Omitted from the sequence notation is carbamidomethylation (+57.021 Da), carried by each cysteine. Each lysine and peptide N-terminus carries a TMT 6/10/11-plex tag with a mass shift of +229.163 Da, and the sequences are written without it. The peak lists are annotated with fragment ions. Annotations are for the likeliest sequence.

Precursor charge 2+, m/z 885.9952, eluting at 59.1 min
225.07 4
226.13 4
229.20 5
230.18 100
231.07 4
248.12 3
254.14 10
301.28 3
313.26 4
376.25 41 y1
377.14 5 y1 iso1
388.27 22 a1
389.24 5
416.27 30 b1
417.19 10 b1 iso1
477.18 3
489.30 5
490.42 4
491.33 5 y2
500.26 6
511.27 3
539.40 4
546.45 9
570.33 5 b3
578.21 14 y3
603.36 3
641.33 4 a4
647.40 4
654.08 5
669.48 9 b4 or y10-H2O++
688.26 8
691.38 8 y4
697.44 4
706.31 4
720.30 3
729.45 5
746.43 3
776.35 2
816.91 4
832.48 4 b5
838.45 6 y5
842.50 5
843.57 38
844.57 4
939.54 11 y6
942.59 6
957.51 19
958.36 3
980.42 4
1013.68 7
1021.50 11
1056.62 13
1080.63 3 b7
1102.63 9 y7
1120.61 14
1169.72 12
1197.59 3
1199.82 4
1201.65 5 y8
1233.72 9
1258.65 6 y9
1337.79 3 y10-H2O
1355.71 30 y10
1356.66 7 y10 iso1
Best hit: WPGVYTFLSDK, 0.99
Monoisotopic mass: 1769.9758 Da; Intensity explained: 39%; Bond coverage: 10 of 10; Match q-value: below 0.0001; Protein match: Granzyme A (Gzma, P11032); Position in protein: 237-247; Organism: Mus musculus; Residues whose order the peaks leave open: none

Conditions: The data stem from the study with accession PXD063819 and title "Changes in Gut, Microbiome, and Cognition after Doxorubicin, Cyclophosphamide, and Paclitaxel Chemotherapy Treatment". The sample material stems from Mus musculus. Digestion was done with trypsin. The experiment used Orbitrap Eclipse as its mass spectrometer. Expect fragment mass errors of up to 0.5 m/z.